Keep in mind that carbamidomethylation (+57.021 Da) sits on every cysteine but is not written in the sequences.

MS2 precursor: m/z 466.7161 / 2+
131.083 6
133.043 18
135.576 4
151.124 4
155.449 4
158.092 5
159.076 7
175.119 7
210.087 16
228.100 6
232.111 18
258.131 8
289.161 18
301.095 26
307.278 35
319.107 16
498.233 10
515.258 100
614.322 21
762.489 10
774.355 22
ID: GTCVPENR (0.99)
Elemental formula: C36H61N13O14S
Precursor error: -0.6 ppm
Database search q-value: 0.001
Stretches of unproven order: G1-T2, P5-E6
Fragment annotation: 131.083: a2, 133.043: C(cam) immonium, 158.092: y1-NH3, 159.076: b2, 175.119: y1, 258.131: y4^2, 289.161: y2, 301.095: b3-H2O, 319.107: b3, 498.233: y4-NH3, 515.258: y4, 614.322: y5, 774.355: y6

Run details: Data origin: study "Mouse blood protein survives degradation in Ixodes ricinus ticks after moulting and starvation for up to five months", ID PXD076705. The sample was sourced from Ixodes ricinus. Proteolysis was carried out with trypsin. Recorded with HCD fragmentation (instrument: Q Exactive HF).